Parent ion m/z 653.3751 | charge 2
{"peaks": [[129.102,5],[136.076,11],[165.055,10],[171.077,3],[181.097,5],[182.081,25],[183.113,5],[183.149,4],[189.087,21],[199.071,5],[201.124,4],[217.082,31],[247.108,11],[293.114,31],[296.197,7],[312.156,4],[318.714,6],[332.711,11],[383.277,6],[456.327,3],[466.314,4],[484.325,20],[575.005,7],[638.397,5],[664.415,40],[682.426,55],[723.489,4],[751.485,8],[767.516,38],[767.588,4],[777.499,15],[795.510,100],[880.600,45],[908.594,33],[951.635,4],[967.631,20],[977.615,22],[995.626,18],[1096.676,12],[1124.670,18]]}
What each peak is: y1 182.081; b3 383.277; b4 484.325; b6 682.426; b7 795.510; b8 908.594; b9 995.626; b10 1124.670; y2-H2O 293.114; b4-H2O 466.314; b6-H2O 664.415; b6-H2O^2+ 332.711; b7-H2O 777.499; b9-H2O 977.615; a4 456.327; a7 767.516; a8 880.600; a9 967.631; a10 1096.676; internal-LS-H2O 183.113; internal-SE-CO 189.087; internal-SE-H2O 199.071; internal-LS 201.124; internal-SE 217.082; imm(Y) 136.076
Candidate sequences:
1. RIITPTLLSEY (very high)
PTMs: none | Calculated monoisotopic mass: 1304.7340 Da | Precursor mass error: +1.3 ppm | Bond coverage: 7 of 10 | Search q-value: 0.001 | Protein match: tRNA (guanine-N(7)-)-methyltransferase (metl-1, Q23126) | Protein's organism: Caenorhabditis elegans | Precursor neutral mass: 1304.736 Da | Residues the ladder does not order: R1-I3, P5-T6

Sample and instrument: The sample analysed here came from Caenorhabditis elegans. Sample conditions: strain: syp-4::ha(ie29); gfp::cosa-1(meIs8); genotype: HA-tagged SYP-4, GFP-tagged COSA-1; material: meiotic nuclei from germline; time: young adult (48 hours after L1); medium: peptone-enriched nematode growth medium with E. coli OP50; treatment: bait: anti-HA antibody (SYP-4::HA); extract: anti-HA immunoprecipitation, in-gel digestion. Enzymatic digestion was performed using chymotrypsin.